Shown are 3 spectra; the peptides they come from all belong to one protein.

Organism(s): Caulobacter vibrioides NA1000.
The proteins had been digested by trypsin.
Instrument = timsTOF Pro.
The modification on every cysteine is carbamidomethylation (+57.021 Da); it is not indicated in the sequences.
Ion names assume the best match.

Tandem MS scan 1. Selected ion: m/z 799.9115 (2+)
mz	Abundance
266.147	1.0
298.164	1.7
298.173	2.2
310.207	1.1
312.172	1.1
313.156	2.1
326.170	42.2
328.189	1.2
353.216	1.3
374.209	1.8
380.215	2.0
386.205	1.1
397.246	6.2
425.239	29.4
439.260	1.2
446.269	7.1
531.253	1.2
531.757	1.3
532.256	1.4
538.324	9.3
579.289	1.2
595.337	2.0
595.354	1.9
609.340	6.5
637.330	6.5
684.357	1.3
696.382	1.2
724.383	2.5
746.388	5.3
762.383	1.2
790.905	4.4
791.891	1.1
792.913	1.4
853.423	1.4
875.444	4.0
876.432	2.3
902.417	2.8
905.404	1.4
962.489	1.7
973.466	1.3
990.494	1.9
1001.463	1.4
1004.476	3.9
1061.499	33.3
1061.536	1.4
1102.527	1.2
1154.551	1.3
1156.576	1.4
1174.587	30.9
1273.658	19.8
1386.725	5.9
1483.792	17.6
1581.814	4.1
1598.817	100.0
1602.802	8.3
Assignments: 446.269 = y4+, 609.340 = y5+ +Y, 746.388 = y6+ +H, 875.444 = y7+ +E, 1004.476 = y8+ +E, 1061.499 = y9+ +G, 531.253 = y9++, 1174.587 = y10+ +I, 1273.658 = y11+ +V, 637.330 = y11++, 1386.725 = y12+ +L, 1483.792 = y13+ +P, 326.170 = b3+ +DPL, 425.239 = b4+ +V, 538.324 = b5+ +I, 595.337 = b6+ +G, 724.383 = b7+ +E, 853.423 = b8+ +E, 990.494 = b9+ +H, 1156.576 = y10-H2O+, 579.289 = y10-NH3++, 298.173 = a3+, 397.246 = a4+, 962.489 = a9+, 790.905 = parent-H2O++, 1598.817 = parent+, 531.757 = y9++ 13C, 532.256 = y9++ 13C2
Call: DPLVIGEEHYTVAR
Confidence: very strong

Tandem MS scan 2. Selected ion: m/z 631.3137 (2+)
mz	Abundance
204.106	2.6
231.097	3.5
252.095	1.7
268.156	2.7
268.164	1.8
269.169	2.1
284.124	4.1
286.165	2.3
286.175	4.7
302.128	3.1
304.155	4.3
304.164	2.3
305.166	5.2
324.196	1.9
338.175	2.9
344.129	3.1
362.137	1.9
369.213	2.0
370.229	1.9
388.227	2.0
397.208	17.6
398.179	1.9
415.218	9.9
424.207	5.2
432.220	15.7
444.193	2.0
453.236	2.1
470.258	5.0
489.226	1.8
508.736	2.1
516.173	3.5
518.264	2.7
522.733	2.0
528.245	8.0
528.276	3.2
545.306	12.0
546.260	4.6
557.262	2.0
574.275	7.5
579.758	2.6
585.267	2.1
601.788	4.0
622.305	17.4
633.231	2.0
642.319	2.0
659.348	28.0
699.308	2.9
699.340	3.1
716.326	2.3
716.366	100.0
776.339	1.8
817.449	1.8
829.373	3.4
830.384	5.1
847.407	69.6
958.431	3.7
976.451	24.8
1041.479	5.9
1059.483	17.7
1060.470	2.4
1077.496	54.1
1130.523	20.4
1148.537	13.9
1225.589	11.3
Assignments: 304.164 = y2+ +ER, 432.220 = y3+ +Q, 545.306 = y4+ +L, 659.348 = y5+ +N, 716.366 = y6+ +G, 847.407 = y7+ +M, 424.207 = y7++, 976.451 = y8+ +E, 1077.496 = y9+ +T, 1148.537 = y10+ +A, 286.175 = b3+ +LAT, 415.218 = b4+ +E, 546.260 = b5+ +M, 528.276 = y4-NH3+, 642.319 = y5-NH3+, 699.340 = y6-NH3+, 830.384 = y7-NH3+, 958.431 = y8-H2O+, 1059.483 = y9-H2O+, 1060.470 = y9-NH3+, 1130.523 = y10-H2O+, 268.164 = b3-H2O+, 397.208 = b4-H2O+, 528.245 = b5-H2O+, 585.267 = b6-H2O+, 699.308 = b7-H2O+, 518.264 = a5+, 622.305 = parent-H2O++, 231.097 = int TE, 344.129 = int TEM-H2O, 362.137 = int TEM
Call: LATEMGNLQER
Confidence: very strong

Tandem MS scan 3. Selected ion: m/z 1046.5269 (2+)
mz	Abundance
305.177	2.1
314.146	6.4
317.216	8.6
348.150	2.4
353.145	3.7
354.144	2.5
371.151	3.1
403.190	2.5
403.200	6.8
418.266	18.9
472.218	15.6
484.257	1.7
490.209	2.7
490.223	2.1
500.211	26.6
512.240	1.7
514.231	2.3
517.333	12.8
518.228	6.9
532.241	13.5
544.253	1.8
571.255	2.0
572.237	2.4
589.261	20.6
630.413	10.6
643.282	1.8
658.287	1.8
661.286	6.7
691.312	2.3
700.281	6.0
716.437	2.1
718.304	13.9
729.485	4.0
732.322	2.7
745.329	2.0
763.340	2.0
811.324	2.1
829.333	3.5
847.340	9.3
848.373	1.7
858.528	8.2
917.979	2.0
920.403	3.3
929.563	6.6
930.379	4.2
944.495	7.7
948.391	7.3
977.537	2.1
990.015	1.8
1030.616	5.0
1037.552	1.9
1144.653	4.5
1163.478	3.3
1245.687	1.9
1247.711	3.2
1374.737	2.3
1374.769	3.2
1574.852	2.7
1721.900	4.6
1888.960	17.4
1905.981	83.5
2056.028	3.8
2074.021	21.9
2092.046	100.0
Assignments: 317.216 = y3+ +GIK, 418.266 = y4+ +T, 517.333 = y5+ +V, 630.413 = y6+ +L, 729.485 = y7+ +V, 858.528 = y8+ +E, 929.563 = y9+ +A, 1030.616 = y10+ +T, 1144.653 = y11+ +N, 1245.687 = y12+ +T, 1374.737 = y13+ +Q[+0.9840], 1574.852 = y15+ +AE, 1721.900 = y16+ +F, 1905.981 = y18+ +PS, 371.151 = b4+, 518.228 = b5+ +F, 589.261 = b6+ +A, 718.304 = b7+ +E, 847.340 = b8+ +Q[+0.9840], 948.391 = b9+ +T, 1163.478 = b11+ +NT, 1888.960 = y18-NH3+, 944.495 = y18-H2O++, 353.145 = b4-H2O+, 500.211 = b5-H2O+, 571.255 = b6-H2O+, 700.281 = b7-H2O+, 829.333 = b8-H2O+, 930.379 = b9-H2O+, 2092.046 = parent+, 532.241 = int PSFAE
Call: DAPSFAEQ[+0.9840]TNTAEVLVTGIK
Confidence: very strong

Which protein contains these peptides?
ATP synthase subunit beta (atpD, Q9A2V9).

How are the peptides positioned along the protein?
DAPSFAEQTNTAEVLVTGIK (175-194), LATEMGNLQER (347-357), DPLVIGEEHYTVAR (421-434).

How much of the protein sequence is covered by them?
45 of 539 residues; coverage 8%.